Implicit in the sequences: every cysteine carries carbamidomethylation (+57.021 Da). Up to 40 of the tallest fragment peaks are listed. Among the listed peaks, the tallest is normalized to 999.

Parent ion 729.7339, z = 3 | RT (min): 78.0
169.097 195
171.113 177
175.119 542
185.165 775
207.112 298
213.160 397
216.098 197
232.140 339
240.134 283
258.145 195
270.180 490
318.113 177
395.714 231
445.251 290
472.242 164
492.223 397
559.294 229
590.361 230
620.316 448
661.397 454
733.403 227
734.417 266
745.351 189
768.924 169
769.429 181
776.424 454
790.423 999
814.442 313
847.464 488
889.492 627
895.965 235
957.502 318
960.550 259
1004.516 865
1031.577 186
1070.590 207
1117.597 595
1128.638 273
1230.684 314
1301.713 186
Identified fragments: {"y7": 790.423, "y9": 1004.516, "a2": 185.165, "y8": 889.492, "y10": 1117.597, "y1": 175.119, "b3": 270.180, "y5": 620.316, "b2": 213.160, "y4": 492.223, "y2": 232.140, "b9": 957.502, "y11": 1230.684, "y8++": 445.251, "internal EK-H2O": 240.134, "y7++": 395.714, "y6": 733.403, "b10": 1070.590, "internal EK": 258.145, "y12": 1301.713, "internal DMA": 318.113, "internal GI": 171.113}
First choice: IVGIEKDMAIIDVGLKMEGR
How sure: almost certain
Intensity explained: 66% | Bond coverage: 13 of 19 | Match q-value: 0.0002 | Precursor neutral mass: 2186.180 Da | Order not fixed by the main ion series: I1-V2, I4-M8, M17-E18

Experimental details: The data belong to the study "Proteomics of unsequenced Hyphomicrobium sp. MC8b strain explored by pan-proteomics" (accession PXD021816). Sample source (organism): Hyphomicrobium sp. MC8b. Sample conditions: strain: MC8b; material: cells; medium: mineral minimal medium; time: exponential phase; genome: PRJEB40967. Peptides were generated by digestion with trypsin. Measured on Q Exactive HF.